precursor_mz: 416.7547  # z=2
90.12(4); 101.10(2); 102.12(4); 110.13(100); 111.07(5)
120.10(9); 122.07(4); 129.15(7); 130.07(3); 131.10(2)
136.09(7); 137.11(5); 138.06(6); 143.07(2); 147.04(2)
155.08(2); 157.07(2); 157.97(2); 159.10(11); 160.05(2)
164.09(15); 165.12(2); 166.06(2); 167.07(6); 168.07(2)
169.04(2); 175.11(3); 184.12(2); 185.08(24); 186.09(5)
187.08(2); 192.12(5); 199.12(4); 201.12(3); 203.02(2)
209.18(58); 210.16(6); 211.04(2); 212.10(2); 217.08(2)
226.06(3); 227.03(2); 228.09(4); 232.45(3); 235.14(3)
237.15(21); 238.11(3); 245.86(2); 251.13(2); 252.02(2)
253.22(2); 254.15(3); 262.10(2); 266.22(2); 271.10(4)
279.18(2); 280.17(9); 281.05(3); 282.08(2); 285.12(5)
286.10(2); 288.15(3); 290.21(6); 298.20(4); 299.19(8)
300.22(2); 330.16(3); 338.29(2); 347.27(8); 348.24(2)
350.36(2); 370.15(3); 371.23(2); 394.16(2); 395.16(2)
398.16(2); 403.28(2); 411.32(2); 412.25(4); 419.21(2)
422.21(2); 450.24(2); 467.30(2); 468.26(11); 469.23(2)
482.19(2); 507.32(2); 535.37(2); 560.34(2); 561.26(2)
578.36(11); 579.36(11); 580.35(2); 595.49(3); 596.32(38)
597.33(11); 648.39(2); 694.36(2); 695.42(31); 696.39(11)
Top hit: HVQGILR[+10.0083]
Conf.: 0.99
Mods: a heavy SILAC label on R7 | Theoretical neutral mass: 831.4954 Da
Fragment ions:
- 185.08: y1+
- 298.20: y2+
- 411.32: y3+
- 468.26: y4+
- 596.32: y5+
- 695.42: y6+
- 237.15: b2+
- 167.07: y1-H2O+
- 280.17: y2-H2O+
- 578.36: y5-H2O+
- 209.18: a2+
- 469.23: y4+ iso1
- 597.33: y5+ iso1
- 696.39: y6+ iso1

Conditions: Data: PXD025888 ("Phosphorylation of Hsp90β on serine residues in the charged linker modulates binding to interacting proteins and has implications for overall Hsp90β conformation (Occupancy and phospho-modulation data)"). Sample species: Homo sapiens. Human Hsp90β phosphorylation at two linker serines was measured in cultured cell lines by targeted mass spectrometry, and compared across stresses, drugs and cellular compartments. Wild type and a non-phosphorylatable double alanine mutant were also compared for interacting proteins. Instrument for these spectra: Orbitrap Fusion. Fragment m/z values are accurate only to about 0.5.